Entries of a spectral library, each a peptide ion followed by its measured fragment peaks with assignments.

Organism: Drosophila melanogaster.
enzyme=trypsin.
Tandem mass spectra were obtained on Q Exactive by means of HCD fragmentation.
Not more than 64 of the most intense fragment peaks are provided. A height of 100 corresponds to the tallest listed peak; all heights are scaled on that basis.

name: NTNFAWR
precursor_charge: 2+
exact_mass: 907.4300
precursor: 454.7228
masses: [101.071,102.055,110.072,112.087,116.070,119.050,120.081,126.055,129.066,129.102,130.065,130.086,132.080,136.076,143.081,145.097,147.113,153.066,155.045,158.092,159.091,170.060,171.076,173.128,175.119,181.060,187.143,188.103,192.102,197.129,198.087,199.072,201.124,204.134,216.098,223.108,226.155,234.126,234.145,237.123,244.165,262.117,312.130,328.127,330.146,344.171,361.199,423.206,432.236,445.208,579.304,634.315,642.234,676.322,692.368,693.346,721.342,743.284,760.351,787.349,794.390,804.376,807.389,808.395]
heights: [8,7,29,7,7,9,54,6,15,32,16,17,13,100,32,5,27,6,6,9,40,18,23,14,59,7,7,27,13,6,13,8,7,5,31,18,6,7,7,8,18,7,5,9,6,16,38,13,35,7,44,6,7,15,5,58,11,15,5,6,5,23,5,7]
label: [null,null,null,"imm(R-NH3)",null,null,"imm(F)",null,null,null,null,null,null,null,null,null,null,null,null,"y1-NH3","imm(W)",null,null,null,"y1",null,null,"a2",null,null,"b2-H2O","b2-NH3",null,null,"b2",null,null,null,null,null,null,"internal-NF","b3-H2O",null,null,"y2-NH3","y2",null,"y3",null,"y4",null,null,"y5-NH3",null,"y5",null,null,null,null,"y6",null,null,null]
Reliability: 99%

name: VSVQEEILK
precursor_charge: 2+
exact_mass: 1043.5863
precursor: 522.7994
masses: [101.071,102.055,110.071,120.081,129.102,130.065,130.086,136.076,141.102,143.081,147.113,158.092,159.093,159.113,165.055,169.097,173.129,175.119,182.081,183.112,185.165,187.108,190.053,200.139,205.097,207.112,211.108,213.159,215.138,228.134,234.145,244.165,253.117,258.109,258.144,259.143,260.197,268.165,274.118,276.133,299.062,300.063,301.059,372.177,373.281,387.150,429.246,444.281,464.210,482.224,483.207,486.218,500.236,502.324,573.251,616.344,631.367,741.415,742.398,744.402,759.424,831.458,858.492,945.524]
heights: [22,10,57,71,62,11,35,100,11,16,60,10,16,89,38,16,11,24,69,10,58,57,32,11,16,15,12,10,10,35,15,28,15,11,16,10,28,12,16,21,10,11,17,11,18,22,10,22,11,10,10,10,16,12,13,17,31,12,38,14,50,23,35,49]
label: ["imm(Q)","imm(E)",null,null,"y1-H2O",null,"y1-NH3",null,null,null,"y1",null,null,"a2",null,"b2-H2O",null,null,null,null,null,"b2",null,null,null,null,null,null,null,null,null,null,null,null,null,null,"y2","b3-H2O",null,null,null,null,null,"internal-EEI","y3","internal-QEE",null,null,null,null,null,"internal-VQEE","internal-QEEI","y4",null,null,"y5","y6-H2O","y6-NH3",null,"y6",null,"y7","y8"]
Reliability: 99%

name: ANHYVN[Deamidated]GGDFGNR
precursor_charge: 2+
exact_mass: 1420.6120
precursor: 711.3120
masses: [101.071,102.055,110.072,112.087,115.087,120.081,129.102,136.076,138.066,141.066,156.077,158.092,159.076,175.119,187.071,218.149,226.118,235.081,252.109,273.135,278.124,280.105,288.108,295.152,301.129,305.135,306.118,323.146,340.161,346.182,382.189,400.195,415.171,423.179,441.187,443.168,458.214,459.209,468.200,469.184,476.226,486.209,493.251,568.250,585.274,605.273,618.772,649.761,665.296,672.252,676.306,693.793,702.796,705.299,722.321,777.362,819.330,820.325,837.348,848.395,919.388,936.417,1082.445,1099.479]
heights: [5,8,96,6,6,7,8,13,6,7,4,5,5,17,9,6,9,5,9,23,8,9,8,7,31,44,43,100,4,6,11,5,5,5,13,5,24,5,4,16,9,32,71,7,10,5,18,7,5,5,6,6,6,5,86,8,6,11,87,7,8,91,4,60]
label: [null,null,"imm(H)","imm(R-NH3)",null,"imm(F)",null,"imm(Y)",null,null,null,"a2",null,"y1",null,null,null,null,"internal-NH","internal-HY-CO",null,null,null,"a3","internal-HY","b3-H2O","b3-NH3","b3",null,"y3",null,"internal-HYV","internal-NHY",null,null,null,"a4",null,"b4-H2O","b4-NH3","y4-NH3","b4","y4","b5-NH3","b5",null,"y11 2+",null,"y6",null,null,null,"parent-NH3 2+","y7-NH3","y7",null,"y8-H2O","y8-NH3","y8",null,"y9-NH3","y9","y10-NH3","y10"]
Reliability: 99%

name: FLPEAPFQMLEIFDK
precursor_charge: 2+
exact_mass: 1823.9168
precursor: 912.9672
masses: [101.071,110.072,115.087,120.081,120.177,120.191,120.206,129.102,130.065,130.086,136.076,147.112,159.091,169.097,173.129,183.149,197.128,199.107,201.123,217.082,217.133,227.102,233.165,235.108,244.129,245.128,261.160,262.139,283.142,298.140,298.172,342.128,373.188,374.176,409.206,417.213,445.208,480.691,480.818,480.879,504.225,522.290,617.310,634.321,634.824,651.328,670.335,721.335,746.349,764.425,782.899,783.391,801.352,859.434,895.446,1006.488,1023.510,1136.569,1170.558,1267.638,1269.613,1338.661,1564.754,1565.772]
heights: [7,12,7,82,8,8,11,18,12,13,39,16,34,8,10,9,10,50,14,8,16,100,36,7,9,13,8,19,10,82,10,9,29,7,20,7,7,14,7,7,11,12,10,14,15,12,17,10,17,10,7,9,7,9,16,8,8,7,10,57,16,17,9,10]
label: ["imm(Q)",null,null,"imm(F)",null,null,null,"y1-H2O",null,"y1-NH3",null,"y1",null,null,null,null,null,null,null,null,null,null,"a2",null,"y2-H2O",null,"b2","y2",null,"internal-PEA",null,null,"internal-PFQ","internal-MLE","y3",null,"internal-EAPF",null,null,null,"internal-PFQM","y4","internal-PFQML","y10 2+","y10 2+ isotope","y5",null,null,"internal-PFQMLE","y6","y13 2+",null,null,null,"y7","y8-NH3","y8",null,null,"y10",null,"y11","y13",null]
Reliability: 99%

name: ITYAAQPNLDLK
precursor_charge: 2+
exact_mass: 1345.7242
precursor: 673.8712
masses: [101.071,102.055,110.072,120.081,129.102,130.086,136.076,142.123,143.082,147.113,155.081,159.091,169.133,173.129,175.119,183.113,187.144,197.128,199.180,200.102,201.123,203.118,207.113,211.107,212.103,215.139,228.134,231.113,235.107,237.123,241.098,256.129,259.108,260.197,265.118,271.140,306.145,323.134,325.187,336.155,339.166,343.162,360.192,375.222,376.199,389.182,407.191,440.214,488.308,501.091,525.303,553.296,602.350,682.382,698.318,699.404,809.455,810.440,870.488,871.490,898.500,969.536,1069.515,1132.597]
heights: [14,7,20,29,22,12,96,15,20,20,7,15,6,6,14,6,40,21,6,7,8,30,22,7,13,30,26,25,27,22,8,6,28,19,13,6,9,6,14,16,7,6,25,8,10,5,10,36,7,12,5,8,5,5,6,100,9,18,9,10,28,26,20,19]
label: ["imm(Q)",null,null,null,"y1-H2O","y1-NH3","imm(Y)",null,"internal-AA","y1",null,null,null,null,null,null,"a2","b2-H2O",null,"internal-AQ",null,null,"internal-YA-CO",null,"internal-PN","b2","internal-NL",null,"internal-YA","internal-TY-CO",null,null,null,"y2","internal-TY","internal-AAQ","internal-YAA",null,"internal-PNL","internal-TYA",null,"internal-NLD","b3-H2O","y3",null,null,"internal-TYAA","internal-PNLD","y4",null,null,"internal-PNLDL","y5","y6-NH3",null,"y6","y7-H2O","y7-NH3",null,null,"y8","y9",null,"y10"]
Reliability: 99%